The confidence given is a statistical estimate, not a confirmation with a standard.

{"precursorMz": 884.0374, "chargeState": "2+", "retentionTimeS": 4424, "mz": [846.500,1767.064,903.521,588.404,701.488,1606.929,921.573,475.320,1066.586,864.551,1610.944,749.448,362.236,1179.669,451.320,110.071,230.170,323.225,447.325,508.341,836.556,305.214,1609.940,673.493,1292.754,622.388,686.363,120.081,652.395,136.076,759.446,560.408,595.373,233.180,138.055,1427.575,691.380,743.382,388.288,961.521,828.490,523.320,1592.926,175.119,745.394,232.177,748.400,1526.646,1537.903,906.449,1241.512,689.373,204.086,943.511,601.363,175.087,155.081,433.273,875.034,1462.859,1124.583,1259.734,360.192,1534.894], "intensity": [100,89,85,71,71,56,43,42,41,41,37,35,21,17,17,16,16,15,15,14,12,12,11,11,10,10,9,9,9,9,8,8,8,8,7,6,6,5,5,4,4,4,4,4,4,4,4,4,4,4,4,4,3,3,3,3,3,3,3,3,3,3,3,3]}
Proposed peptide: (tmtpro)-GILLYGPPGSGK(tmtpro)
Assignment confidence: 75%
Alternative assignments: none in contention
Observed mass: 1766.060 Da
Ion assignments:
- 846.500: y6
- 1767.064: prec
- 903.521: y7
- 588.404: b3
- 701.488: b4
- 921.573: b6
- 475.320: b2
- 1066.586: y8
- 864.551: b5
- 749.448: y5
- 362.236: b1
- 1179.669: y9
- 451.320: y1
- 447.325: a2
- 508.341: y2
- 836.556: a5
- 305.214: intact tag
- 673.493: a4
- 1292.754: y10
- 652.395: y4
- 136.076: immonium Y
- 560.408: a3
- 595.373: y3
- 828.490: y6-H2O
- 155.081: GP internal
- 875.034: prec-H2O²⁺
- 1259.734: b10

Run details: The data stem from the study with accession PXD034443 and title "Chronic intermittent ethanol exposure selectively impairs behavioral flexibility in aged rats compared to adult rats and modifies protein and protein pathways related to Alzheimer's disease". The sample derives from Rattus norvegicus. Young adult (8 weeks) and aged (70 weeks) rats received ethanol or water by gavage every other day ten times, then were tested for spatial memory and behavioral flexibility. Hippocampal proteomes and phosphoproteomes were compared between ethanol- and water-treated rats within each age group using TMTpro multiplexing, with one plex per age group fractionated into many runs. Recorded for this sample: material: hippocampus; time: young adult (8 weeks old at start); tmt mix: ethanol gavage and water gavage rats; fraction: 21. Peptides were generated by digestion with trypsin. Instrument: Q Exactive HF.